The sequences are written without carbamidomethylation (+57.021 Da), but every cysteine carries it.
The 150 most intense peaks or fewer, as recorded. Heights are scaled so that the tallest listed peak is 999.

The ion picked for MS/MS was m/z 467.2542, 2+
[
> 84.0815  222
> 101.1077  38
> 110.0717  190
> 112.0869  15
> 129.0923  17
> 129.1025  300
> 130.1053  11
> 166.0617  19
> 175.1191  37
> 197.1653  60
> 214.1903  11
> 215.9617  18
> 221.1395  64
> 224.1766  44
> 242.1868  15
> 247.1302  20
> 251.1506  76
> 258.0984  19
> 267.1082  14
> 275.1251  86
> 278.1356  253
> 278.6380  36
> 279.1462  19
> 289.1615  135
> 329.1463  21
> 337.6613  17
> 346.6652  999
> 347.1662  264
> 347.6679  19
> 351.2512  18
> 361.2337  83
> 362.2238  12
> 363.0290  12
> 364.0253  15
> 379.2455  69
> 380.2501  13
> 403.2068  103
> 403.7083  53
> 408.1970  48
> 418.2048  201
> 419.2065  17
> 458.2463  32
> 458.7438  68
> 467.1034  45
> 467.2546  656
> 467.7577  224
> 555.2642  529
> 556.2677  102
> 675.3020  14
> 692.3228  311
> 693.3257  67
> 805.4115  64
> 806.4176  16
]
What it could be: {"KIHHEGGR": 0.99}
Modifications: none
Molecular formula: C39H64N16O11
Error: -0.2 ppm
Backbone bonds with an ion: 6 of 7
Protein: Adrenodoxin reductase (FRAAL2849, Q0RLW0)
Residues: 238-245
Ions assigned: {"84.0815": "immonium K-NH3", "101.1077": "a1", "110.0717": "immonium H", "112.0869": "immonium R-NH3", "175.1191": "y1", "214.1903": "a2", "224.1766": "b2-H2O", "242.1868": "b2", "247.1302": "internal HH-CO", "251.1506": "internal IH", "267.1082": "internal HE", "275.1251": "internal HH", "278.1356": "y5²⁺", "278.6380": "y5²⁺ 13C", "289.1615": "y3", "337.6613": "y6-H2O²⁺", "346.6652": "y6²⁺", "347.1662": "y6²⁺ 13C", "347.6679": "y6²⁺ 13C2", "351.2512": "a3", "361.2337": "b3-H2O", "379.2455": "b3", "380.2501": "b3 13C", "403.2068": "y7²⁺", "403.7083": "y7²⁺ 13C", "418.2048": "y4", "419.2065": "y4 13C", "458.2463": "precursor-H2O²⁺", "458.7438": "precursor-NH3²⁺", "467.2546": "precursor²⁺", "467.7577": "precursor²⁺ 13C", "555.2642": "y5", "556.2677": "y5 13C", "675.3020": "y6-NH3", "692.3228": "y6", "693.3257": "y6 13C", "805.4115": "y7", "806.4176": "y7 13C"}

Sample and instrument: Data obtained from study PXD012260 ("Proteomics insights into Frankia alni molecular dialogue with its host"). The sample was sourced from Frankia alni ACN14a. Digested with trypsin. MS instrument: Q Exactive.